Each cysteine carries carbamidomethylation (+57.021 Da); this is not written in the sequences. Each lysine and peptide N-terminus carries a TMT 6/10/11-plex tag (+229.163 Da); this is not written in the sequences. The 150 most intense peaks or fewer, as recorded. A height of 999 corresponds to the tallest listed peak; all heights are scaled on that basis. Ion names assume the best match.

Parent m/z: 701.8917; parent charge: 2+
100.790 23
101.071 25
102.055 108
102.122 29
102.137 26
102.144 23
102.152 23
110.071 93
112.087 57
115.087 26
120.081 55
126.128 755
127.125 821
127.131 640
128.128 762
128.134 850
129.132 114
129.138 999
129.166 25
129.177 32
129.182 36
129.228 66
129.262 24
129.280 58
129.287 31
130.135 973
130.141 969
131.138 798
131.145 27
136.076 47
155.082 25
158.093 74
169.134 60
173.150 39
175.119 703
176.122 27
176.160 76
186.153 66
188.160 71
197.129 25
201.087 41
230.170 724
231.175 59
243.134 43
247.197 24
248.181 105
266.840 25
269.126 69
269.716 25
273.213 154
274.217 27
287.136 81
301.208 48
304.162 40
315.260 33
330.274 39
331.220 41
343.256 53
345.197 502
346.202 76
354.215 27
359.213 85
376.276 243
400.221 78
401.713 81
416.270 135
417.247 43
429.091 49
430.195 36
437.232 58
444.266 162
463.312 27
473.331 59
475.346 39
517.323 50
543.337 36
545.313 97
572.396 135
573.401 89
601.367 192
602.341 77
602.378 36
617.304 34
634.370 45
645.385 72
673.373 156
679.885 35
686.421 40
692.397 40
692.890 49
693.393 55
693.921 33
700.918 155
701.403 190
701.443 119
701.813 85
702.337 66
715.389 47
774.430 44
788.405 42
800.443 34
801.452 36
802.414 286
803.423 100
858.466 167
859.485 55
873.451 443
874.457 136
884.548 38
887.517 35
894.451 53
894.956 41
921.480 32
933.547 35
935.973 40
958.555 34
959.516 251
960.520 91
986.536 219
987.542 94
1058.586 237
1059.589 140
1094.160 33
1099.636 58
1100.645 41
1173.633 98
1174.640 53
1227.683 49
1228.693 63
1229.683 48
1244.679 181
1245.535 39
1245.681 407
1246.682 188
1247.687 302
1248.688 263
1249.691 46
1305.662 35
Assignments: 175.119 = y1, 304.162 = y2, 417.247 = y3, 601.367 = y5, 801.452 = y7, 858.466 = y8, 959.516 = y9, 1058.586 = y10, 345.197 = b1, 444.266 = b2, 545.313 = b3, 602.341 = b4, 673.373 = b5, 802.414 = b6, 873.451 = b7, 986.536 = b8, 158.093 = y1-NH3, 287.136 = y2-NH3, 400.221 = y3-NH3, 416.270 = a2, 517.323 = a3, 692.890 = parent-H2O²⁺, 201.087 = internal-AE, 243.134 = internal-LE, 102.055 = imm(E), 112.087 = imm(R-NH3), 230.170 = whole tag, 126.128 = reporter ion, 127.125 = reporter ion, 127.131 = reporter ion, 128.128 = reporter ion, 128.134 = reporter ion, 129.132 = reporter ion, 129.138 = reporter ion, 130.135 = reporter ion, 130.141 = reporter ion, 131.138 = reporter ion, 131.145 = reporter ion, 176.122 = y1 M+1, 231.175 = whole tag M+1, 346.202 = b1 M+1, 693.393 = parent-H2O²⁺ M+1, 803.423 = b6 M+1, 874.457 = b7 M+1, 960.520 = y9 M+1, 987.542 = b8 M+1, 1059.589 = y10 M+1
Putative IDs:
- DVTGAEALLER - near certain, 99%
Formula: C57[13C]4H104N15[15N]O21 | Monoisotopic mass: 1401.7666 Da | Precursor mass error: +1.6 ppm | Intensity explained: 69%

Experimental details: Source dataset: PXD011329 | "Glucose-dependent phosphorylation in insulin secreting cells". Species: Rattus norvegicus. Recorded for this sample: strain: INS-1E; material: cell lysate; medium: Krebs-Ringer bicarbonate HEPES buffer; multiplexed conditions: high glucose 16.7 mM and low glucose 2.5 mM at 5, 30 and 60 min. Proteins were digested with trypsin. Data acquired on LTQ Orbitrap Elite.